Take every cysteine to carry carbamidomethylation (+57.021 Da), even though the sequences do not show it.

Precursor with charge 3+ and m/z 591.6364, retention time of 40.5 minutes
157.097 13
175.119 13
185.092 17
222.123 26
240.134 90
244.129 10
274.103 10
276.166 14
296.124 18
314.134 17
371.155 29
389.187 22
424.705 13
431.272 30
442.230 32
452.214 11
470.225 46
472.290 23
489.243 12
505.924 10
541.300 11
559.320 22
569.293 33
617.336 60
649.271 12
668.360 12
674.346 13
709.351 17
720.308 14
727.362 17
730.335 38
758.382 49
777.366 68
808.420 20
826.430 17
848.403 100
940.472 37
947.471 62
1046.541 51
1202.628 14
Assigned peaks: 157.097 (internal-GV), 185.092 (internal-PS), 240.134 (b2-H2O), 274.103 (internal-SEG), 296.124 (internal-PSE-H2O), 314.134 (internal-PSE), 371.155 (internal-PSEG), 389.187 (y7²⁺), 424.705 (y8²⁺), 431.272 (y4), 442.230 (b4), 470.225 (internal-PSEGV), 505.924 (y15³⁺), 569.293 (internal-PSEGVV), 617.336 (y6), 709.351 (b7-H2O), 727.362 (b7), 758.382 (y15²⁺), 777.366 (y7), 808.420 (b8-H2O), 826.430 (b8), 848.403 (y8), 947.471 (y9), 1046.541 (y10), 1202.628 (y12)
Likeliest peptide: EKPSEGVVVACGEGARK (99%)
Modified residues: only the fixed ones; Formula: C73H125N23O26S; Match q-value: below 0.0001; Protein match: Co-chaperonin GroES (groES, Q5LV16); Protein positions: 33-49; Protein's organism: Ruegeria pomeroyi; Measured neutral mass: 1771.887 Da; Residues whose order the peaks leave open: E1-K2, P3-S4, G6-V7, G12-E13, G14-K17

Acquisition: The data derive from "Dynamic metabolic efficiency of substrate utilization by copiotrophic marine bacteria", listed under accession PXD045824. The study's record names Alteromonas macleodii and Ruegeria pomeroyi DSS-3. Sample details: strain: DSS-3; material: cells; medium: glucose + acetate. Protease: trypsin. What were the spectra measured on? Orbitrap Fusion.